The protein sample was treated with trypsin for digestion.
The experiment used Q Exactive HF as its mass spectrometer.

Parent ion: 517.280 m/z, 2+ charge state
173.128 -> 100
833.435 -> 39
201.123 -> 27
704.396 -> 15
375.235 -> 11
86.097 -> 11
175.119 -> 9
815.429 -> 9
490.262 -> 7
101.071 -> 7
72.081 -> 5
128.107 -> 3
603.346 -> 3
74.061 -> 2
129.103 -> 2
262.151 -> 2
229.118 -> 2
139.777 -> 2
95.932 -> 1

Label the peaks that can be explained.
imm. V 72.081
a(1) 74.061
imm. L/I 86.097
a(2) 173.128
y(1) 175.119
b(2) 201.123
internal VE 229.118
y(2) 262.151
y(3) 375.235
y(4) 490.262
y(5) 603.346
y(6) 704.396
y(7)-H2O 815.429
y(7) 833.435

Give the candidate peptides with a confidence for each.
TVETLDISR (very strong, 99%)

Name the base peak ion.
m/z 173.128 is labelled a(2), which refers to the first 2 residues (TV), charge 1+, minus CO.

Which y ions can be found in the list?
y1, y2, y3, y4, y5, y6 and y7.

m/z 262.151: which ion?
Peak m/z 262.151 -> y(2): the last 2 residues (SR), charge 1+.

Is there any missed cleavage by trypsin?
None were missed.